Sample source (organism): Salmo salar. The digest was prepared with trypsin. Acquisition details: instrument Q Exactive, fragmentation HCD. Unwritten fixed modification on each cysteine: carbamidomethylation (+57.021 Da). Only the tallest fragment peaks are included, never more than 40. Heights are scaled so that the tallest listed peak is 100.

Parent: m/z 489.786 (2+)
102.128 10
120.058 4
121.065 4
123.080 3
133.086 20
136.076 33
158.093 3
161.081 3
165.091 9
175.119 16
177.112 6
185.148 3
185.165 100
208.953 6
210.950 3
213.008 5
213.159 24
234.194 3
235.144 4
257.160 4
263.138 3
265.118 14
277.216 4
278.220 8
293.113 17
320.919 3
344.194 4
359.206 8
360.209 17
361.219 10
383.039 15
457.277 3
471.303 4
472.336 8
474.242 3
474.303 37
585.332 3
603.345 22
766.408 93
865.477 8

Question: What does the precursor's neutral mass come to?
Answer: 977.557 Da, which is the difference m/z − 1.00728 multiplied by 2.

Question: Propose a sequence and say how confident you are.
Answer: LVYEISVR
ID confidence: 0.99

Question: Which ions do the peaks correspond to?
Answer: 175.119 y(1), 361.219 y(3), 474.303 y(4), 603.345 y(5), 766.408 y(6), 865.477 y(7), 213.159 b(2), 158.093 y(1)-NH3, 257.160 y(2)-NH3, 344.194 y(3)-NH3, 457.277 y(4)-NH3, 585.332 y(5)-H2O, 185.165 a(2), 235.144 int(VY-CO), 263.138 int(VY), 265.118 int(YE-CO), 293.113 int(YE), 136.076 immonium Y

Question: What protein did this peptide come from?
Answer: Albumin 1 (alb1, P21848), residues 350 to 357 (not unique: other genes encoding it, 1).

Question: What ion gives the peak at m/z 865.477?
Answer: m/z 865.477 is assigned as y(7), that is, the last 7 residues (VYEISVR), charge 1+.